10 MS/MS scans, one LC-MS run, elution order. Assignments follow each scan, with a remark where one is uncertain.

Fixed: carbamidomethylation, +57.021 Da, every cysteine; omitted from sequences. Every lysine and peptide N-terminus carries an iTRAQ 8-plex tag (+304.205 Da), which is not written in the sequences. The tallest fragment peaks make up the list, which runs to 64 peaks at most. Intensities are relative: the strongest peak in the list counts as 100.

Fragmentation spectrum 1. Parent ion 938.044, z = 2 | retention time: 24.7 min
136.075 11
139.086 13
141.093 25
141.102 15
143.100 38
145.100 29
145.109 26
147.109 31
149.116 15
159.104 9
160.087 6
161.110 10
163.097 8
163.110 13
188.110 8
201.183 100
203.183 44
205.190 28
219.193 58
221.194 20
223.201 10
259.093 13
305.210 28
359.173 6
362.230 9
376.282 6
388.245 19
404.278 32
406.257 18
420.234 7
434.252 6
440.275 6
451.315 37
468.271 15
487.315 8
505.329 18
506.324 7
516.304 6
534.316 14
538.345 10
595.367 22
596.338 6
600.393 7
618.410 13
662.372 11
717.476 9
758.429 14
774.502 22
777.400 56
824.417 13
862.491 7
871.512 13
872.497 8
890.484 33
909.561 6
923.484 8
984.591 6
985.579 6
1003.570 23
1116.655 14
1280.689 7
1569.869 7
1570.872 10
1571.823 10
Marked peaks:
| m/z | ion |
|---|---|
| 136.08 | immonium Y |
| 305.21 | tag ion |
| 406.26 | b(1) |
| 451.32 | y(1) |
| 506.32 | a(2) |
| 516.30 | b(2)-H2O |
| 534.32 | b(2) |
| 538.35 | y(2) |
| 595.37 | y(3) |
| 662.37 | b(3) |
| 758.43 | y(4) |
| 777.40 | b(4) |
| 862.49 | a(5) |
| 871.51 | y(5) |
| 890.48 | b(5) |
| 984.59 | y(6) |
| 1003.57 | b(6) |
| 1116.66 | b(7) |
Ranking:
1) TQQDIILYGSK selected as M+1 (0.99)
Monoisotopic mass: 1873.0770 Da | Residues the ladder does not order: none

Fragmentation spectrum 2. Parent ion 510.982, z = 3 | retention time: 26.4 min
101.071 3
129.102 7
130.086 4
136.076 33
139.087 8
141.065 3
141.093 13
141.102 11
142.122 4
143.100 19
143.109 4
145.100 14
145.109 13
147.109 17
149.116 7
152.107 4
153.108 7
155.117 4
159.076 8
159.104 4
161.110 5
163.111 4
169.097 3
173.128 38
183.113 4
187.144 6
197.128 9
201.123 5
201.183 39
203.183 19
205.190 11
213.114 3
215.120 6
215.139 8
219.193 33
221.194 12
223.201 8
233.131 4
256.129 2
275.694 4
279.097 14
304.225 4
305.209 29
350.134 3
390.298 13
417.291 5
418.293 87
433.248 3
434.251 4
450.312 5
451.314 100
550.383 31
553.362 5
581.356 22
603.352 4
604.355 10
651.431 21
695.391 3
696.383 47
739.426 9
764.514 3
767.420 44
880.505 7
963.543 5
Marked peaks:
| m/z | ion |
|---|---|
| 136.08 | immonium Y |
| 173.13 | TV-CO internal |
| 183.11 | TV-H2O internal |
| 187.14 | LT-CO internal |
| 197.13 | LT-H2O internal |
| 201.12 | TV internal |
| 215.14 | LT internal |
| 275.69 | y(2)²⁺ |
| 279.10 | YN(deam) internal |
| 305.21 | tag ion |
| 350.13 | YN(deam)A internal |
| 390.30 | a(1) |
| 418.29 | b(1) |
| 451.31 | y(1) |
| 550.38 | y(2) |
| 553.36 | a(2) |
| 581.36 | b(2) |
| 651.43 | y(3) |
| 696.38 | b(3) |
| 739.43 | a(4) |
| 764.51 | y(4) |
| 767.42 | b(4) |
| 880.51 | b(5) |
| 963.54 | b(6)-H2O |
Ranking:
1) IYN(deam)ALTVK (0.99)
Monoisotopic mass: 1529.9279 Da | Residues the ladder does not order: none

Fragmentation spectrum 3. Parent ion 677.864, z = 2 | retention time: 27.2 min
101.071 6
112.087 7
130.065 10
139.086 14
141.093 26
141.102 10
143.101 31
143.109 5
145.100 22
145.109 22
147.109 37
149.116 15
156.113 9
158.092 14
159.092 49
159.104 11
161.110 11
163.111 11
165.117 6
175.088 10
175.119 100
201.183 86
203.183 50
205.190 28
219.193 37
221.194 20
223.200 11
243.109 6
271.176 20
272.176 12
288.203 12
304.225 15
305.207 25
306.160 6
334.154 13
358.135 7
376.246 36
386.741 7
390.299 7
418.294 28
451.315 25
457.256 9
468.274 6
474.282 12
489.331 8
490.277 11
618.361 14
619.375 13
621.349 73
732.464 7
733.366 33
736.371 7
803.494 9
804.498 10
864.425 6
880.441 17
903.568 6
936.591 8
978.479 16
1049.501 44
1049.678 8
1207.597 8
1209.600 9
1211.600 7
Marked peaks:
| m/z | ion |
|---|---|
| 101.07 | immonium Q |
| 112.09 | immonium R-NH3 |
| 158.09 | y(1)-NH3 |
| 159.09 | immonium W |
| 175.12 | y(1) |
| 271.18 | y(2)-NH3 |
| 288.20 | y(2) |
| 358.14 | NQD internal |
| 376.25 | b(1) |
| 457.26 | y(3)-NH3 |
| 474.28 | y(3) |
| 618.36 | b(3) |
| 621.35 | y(4) |
| 733.37 | b(4) |
| 736.37 | y(5) |
| 864.43 | y(6) |
| 880.44 | b(5) |
| 978.48 | y(7) |
| 1049.50 | b(6)-NH3 |
Ranking:
1) ANQDFWIR selected as M+1 (0.99)
Monoisotopic mass: 1352.7144 Da | Residues the ladder does not order: none

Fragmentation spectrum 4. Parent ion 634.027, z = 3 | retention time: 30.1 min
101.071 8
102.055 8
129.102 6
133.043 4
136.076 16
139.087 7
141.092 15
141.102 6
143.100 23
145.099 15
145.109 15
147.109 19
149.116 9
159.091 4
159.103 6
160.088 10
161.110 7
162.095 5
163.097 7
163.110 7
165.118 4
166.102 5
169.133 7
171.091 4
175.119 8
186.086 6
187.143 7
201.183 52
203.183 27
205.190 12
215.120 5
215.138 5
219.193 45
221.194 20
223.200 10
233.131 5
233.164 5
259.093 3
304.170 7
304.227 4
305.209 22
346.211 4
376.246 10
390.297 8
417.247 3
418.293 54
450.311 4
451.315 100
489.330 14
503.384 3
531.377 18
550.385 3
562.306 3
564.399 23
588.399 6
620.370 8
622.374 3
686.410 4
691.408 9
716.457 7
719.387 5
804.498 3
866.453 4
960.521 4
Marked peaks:
| m/z | ion |
|---|---|
| 101.07 | immonium Q |
| 102.06 | immonium E |
| 305.21 | tag ion |
| 390.30 | a(1) |
| 418.29 | b(1) |
| 451.32 | y(1) |
| 503.38 | a(2) |
| 531.38 | b(2) |
| 564.40 | y(2) |
| 588.40 | b(3) |
| 716.46 | b(4) |
| 960.52 | b(6) |
Ranking:
1) LLGQEDNNFIK selected as M+1 (0.45)
2) LLGQEDN(deam)NFIK (0.35)
3) LLGQEDNN(deam)FIK (0.20)
The 1 Da shift has two readings: isotope or deamidation.

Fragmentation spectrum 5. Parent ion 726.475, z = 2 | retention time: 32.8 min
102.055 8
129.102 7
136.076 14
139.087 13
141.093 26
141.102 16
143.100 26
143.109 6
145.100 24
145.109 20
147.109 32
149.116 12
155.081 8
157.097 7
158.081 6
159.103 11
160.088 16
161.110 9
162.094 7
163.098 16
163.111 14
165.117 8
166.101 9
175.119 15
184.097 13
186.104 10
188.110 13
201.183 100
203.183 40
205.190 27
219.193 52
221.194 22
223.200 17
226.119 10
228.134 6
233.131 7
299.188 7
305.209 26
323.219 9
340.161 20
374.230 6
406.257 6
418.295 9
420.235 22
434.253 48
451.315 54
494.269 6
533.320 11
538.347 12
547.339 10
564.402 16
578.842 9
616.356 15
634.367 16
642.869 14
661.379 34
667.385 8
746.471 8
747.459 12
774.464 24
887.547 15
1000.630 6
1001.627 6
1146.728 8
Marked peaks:
| m/z | ion |
|---|---|
| 102.06 | immonium E |
| 406.26 | a(1) |
| 434.25 | b(1) |
| 451.32 | y(1) |
| 547.34 | b(2) |
| 564.40 | y(2) |
| 661.38 | b(3) |
| 746.47 | a(4) |
| 774.46 | b(4) |
| 887.55 | b(5) |
| 1000.63 | b(6) |
| 1001.63 | b(6) iso1 |
Ranking:
1) ELNLILK selected as M+1 (0.95)
Monoisotopic mass: 1449.9380 Da | Residues the ladder does not order: none

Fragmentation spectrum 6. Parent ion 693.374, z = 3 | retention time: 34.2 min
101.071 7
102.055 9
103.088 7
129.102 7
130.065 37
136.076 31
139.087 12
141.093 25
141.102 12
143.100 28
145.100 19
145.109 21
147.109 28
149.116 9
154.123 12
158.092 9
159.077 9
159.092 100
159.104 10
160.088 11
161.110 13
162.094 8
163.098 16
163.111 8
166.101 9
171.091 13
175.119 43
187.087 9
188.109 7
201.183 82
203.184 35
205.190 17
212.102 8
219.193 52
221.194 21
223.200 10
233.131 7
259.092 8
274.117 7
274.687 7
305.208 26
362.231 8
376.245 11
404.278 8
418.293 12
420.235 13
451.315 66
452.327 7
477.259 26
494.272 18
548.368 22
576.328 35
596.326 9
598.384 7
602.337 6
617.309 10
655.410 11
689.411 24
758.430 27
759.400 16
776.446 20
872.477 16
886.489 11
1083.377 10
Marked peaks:
| m/z | ion |
|---|---|
| 159.09 | immonium W |
| 362.23 | b(1) |
| 451.32 | y(1) |
| 477.26 | b(2) |
| 576.33 | b(3) |
| 598.38 | y(2) |
| 655.41 | y(3) |
| 689.41 | b(4) |
| 758.43 | b(5)-H2O |
| 776.45 | b(5) |
| 886.49 | y(6) |
Ranking:
1) GDVISWASAGSSGFK selected as M+1 (0.99)
Monoisotopic mass: 2076.1101 Da | Residues the ladder does not order: W6-A9, G10-S12

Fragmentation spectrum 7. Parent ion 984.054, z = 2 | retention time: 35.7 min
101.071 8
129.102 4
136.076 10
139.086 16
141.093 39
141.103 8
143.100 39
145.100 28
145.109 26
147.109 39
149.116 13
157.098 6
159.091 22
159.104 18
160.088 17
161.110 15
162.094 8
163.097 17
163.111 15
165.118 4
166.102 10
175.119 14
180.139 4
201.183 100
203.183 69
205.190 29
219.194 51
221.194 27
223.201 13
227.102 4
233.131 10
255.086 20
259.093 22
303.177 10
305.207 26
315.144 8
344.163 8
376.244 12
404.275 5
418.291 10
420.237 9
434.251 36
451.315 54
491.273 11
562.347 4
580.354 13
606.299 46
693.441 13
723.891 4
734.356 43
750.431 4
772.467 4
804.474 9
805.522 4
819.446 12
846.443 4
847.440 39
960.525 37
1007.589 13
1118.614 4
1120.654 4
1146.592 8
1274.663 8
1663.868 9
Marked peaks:
| m/z | ion |
|---|---|
| 101.07 | immonium Q |
| 159.09 | immonium W |
| 434.25 | b(1) |
| 451.32 | y(1) |
| 491.27 | b(2) |
| 562.35 | y(2)-H2O |
| 580.35 | y(2) |
| 606.30 | b(3) |
| 693.44 | y(3) |
| 734.36 | b(4) |
| 804.47 | y(4)-NH3 |
| 819.45 | a(5) |
| 847.44 | b(5) |
| 960.53 | b(6) |
| 1120.65 | y(6) |
| 1146.59 | b(7) |
| 1274.66 | b(8) |
Ranking:
1) EGN(deam)QILWQLEK (0.99)
Monoisotopic mass: 1966.0985 Da | Residues the ladder does not order: none

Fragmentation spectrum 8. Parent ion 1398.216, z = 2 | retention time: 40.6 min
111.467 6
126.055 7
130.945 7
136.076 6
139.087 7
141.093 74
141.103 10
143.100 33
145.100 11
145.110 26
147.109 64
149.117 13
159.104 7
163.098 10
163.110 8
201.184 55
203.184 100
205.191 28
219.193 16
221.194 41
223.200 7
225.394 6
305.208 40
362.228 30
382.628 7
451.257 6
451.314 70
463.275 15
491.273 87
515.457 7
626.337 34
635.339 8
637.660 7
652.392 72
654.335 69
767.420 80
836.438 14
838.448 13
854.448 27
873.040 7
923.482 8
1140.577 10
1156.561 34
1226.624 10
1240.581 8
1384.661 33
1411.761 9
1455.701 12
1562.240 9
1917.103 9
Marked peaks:
| m/z | ion |
|---|---|
| 136.08 | immonium Y |
| 305.21 | tag ion |
| 362.23 | b(1) |
| 451.31 | y(1) |
| 463.28 | a(2) |
| 491.27 | b(2) |
| 626.34 | a(3) |
| 652.39 | y(3) |
| 654.34 | b(3) |
| 767.42 | b(4) |
| 836.44 | b(5)-H2O |
| 838.45 | y(5) |
| 854.45 | b(5) |
| 1156.56 | b(8) |
| 1226.62 | y(9) |
| 1455.70 | b(11) |
Ranking:
1) GEYLSSSQLDALSAMVADSNK selected as M+1 (0.99)
Monoisotopic mass: 2793.4316 Da | Residues the ladder does not order: S6-Q8, L9-A11, S13-V16, A17-D18, S19-N20

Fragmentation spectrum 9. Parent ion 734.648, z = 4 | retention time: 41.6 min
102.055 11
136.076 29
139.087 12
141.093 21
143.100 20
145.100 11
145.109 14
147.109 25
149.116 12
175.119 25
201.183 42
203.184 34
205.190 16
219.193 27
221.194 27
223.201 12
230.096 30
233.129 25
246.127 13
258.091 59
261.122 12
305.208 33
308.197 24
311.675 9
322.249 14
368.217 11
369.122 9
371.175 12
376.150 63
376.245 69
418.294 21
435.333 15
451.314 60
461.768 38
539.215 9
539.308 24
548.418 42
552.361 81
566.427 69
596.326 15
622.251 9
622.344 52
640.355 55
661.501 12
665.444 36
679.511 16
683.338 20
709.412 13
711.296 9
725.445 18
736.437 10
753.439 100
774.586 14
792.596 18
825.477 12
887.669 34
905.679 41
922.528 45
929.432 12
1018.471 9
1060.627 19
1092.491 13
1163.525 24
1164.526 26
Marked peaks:
| m/z | ion |
|---|---|
| 102.06 | immonium E |
| 136.08 | immonium Y |
| 305.21 | tag ion |
| 308.20 | LPP internal |
| 376.15 | PYD internal |
| 376.25 | b(1) |
| 451.31 | y(1) |
| 461.77 | y(5)²⁺ |
| 539.31 | b(2) |
| 552.36 | y(2) |
| 622.34 | b(3)-H2O |
| 640.36 | b(3) |
| 665.44 | y(3) |
| 683.34 | PPLPYD internal |
| 711.30 | PYDYTA internal |
| 725.45 | a(4) |
| 753.44 | b(4) |
| 825.48 | y(4) |
| 922.53 | y(5) |
| 1060.63 | b(7) |
Ranking:
1) AYTLPPLPYDYTALEPCITK selected as M+1 (0.99)
Monoisotopic mass: 2933.5710 Da | Residues the ladder does not order: P5-L7, P8-E15

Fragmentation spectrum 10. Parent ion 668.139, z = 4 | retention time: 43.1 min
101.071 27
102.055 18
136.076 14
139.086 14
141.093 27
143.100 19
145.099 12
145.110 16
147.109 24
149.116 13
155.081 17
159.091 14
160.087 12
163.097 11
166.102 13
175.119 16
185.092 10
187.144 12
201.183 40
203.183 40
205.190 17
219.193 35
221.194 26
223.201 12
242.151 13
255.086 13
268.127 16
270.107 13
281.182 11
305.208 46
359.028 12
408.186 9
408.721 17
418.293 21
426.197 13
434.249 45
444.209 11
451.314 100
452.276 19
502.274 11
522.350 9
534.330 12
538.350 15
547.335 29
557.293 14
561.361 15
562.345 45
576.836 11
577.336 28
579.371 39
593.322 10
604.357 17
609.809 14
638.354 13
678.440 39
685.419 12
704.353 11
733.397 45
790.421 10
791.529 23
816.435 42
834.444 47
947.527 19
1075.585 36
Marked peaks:
| m/z | ion |
|---|---|
| 101.07 | immonium Q |
| 102.06 | immonium E |
| 305.21 | tag ion |
| 434.25 | b(1) |
| 451.31 | y(1) |
| 547.34 | b(2) |
| 561.36 | y(2)-H2O |
| 562.35 | y(2)-NH3 |
| 579.37 | y(2) |
| 604.36 | b(3) |
| 678.44 | y(3) |
| 733.40 | b(4) |
| 791.53 | y(4) |
| 816.44 | b(5)-H2O |
| 834.44 | b(5) |
| 947.53 | b(6) |
| 1075.59 | b(7) |
Ranking:
1) ELGETLQPSTSALFVLVQK selected as M+1 (0.98)
Monoisotopic mass: 2667.5308 Da | Residues the ladder does not order: P8-V15

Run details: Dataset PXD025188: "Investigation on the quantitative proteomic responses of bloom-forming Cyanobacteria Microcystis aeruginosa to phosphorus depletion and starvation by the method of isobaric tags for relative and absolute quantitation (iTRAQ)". The sample comes from Microcystis aeruginosa. Cells ground in liquid nitrogen, TCA/acetone precipitation, SDT lysis, FASP trypsin digestion, 8-plex iTRAQ labelling, pooled, SCX fractionation into 15 fractions, C18 nanoLC-MS/MS (60 min) on Q Exactive, positive mode, top-10 HCD. Recorded for this sample: strain: FACHB-905; material: cells; medium: BG-11 with varied phosphorus; time: 7 days; mixed conditions: phosphorus 5.4 mg/L (2 replicates), 0.054 mg/L (3 replicates), 0 mg/L (3 replicates); fraction: SCX fraction 6. Digestion enzyme: trypsin. Spectra were acquired by HCD fragmentation; the instrument was Q Exactive HF.